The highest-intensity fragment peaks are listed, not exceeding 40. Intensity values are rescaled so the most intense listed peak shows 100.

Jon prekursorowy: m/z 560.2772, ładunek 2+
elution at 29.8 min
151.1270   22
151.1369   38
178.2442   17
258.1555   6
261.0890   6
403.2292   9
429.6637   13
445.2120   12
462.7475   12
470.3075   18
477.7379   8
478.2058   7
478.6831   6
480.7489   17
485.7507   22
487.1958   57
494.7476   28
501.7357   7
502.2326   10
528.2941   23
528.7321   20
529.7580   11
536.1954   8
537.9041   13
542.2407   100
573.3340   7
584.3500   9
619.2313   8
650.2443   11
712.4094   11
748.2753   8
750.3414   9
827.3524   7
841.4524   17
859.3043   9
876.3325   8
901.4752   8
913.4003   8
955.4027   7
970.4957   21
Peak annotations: 650.2443 (y5), 258.1555 (b2), 470.3075 (b4), 584.3500 (b5), 712.4094 (b6), 841.4524 (b7), 970.4957 (b8), 485.7507 (b8²⁺), 261.0890 (y2-H2O)
Candidate peptides:
  TRVLNQEEM (99%)
Modifications: none; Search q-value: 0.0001; Protein match: Caspase recruitment domain-containing protein 16 (CARD16, Q5EG05); Protein positions: 32-40
Probable second peptide in the scan: FPQEGMHQM[Oxidation], charge 2, m/z 560.73; its peaks: 502.2326 (b4), 619.2313 (y5), 748.2753 (y6), 827.3524 (b7), 876.3325 (y7), 955.4027 (b8)

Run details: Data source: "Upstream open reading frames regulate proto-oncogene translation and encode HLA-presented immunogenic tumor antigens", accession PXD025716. Sample source (organism): Homo sapiens. The sample: material: CD34-enriched hematopoietic progenitor cells from mobilized blood; clinical group: benign (no hematological malignancy); extract: HLA class I peptides (W6/32 immunoaffinity); method: nano-LC-MS/MS, Orbitrap Fusion Lumos, CID, positive. Digestion enzyme: none used. The experiment used CID for fragmentation.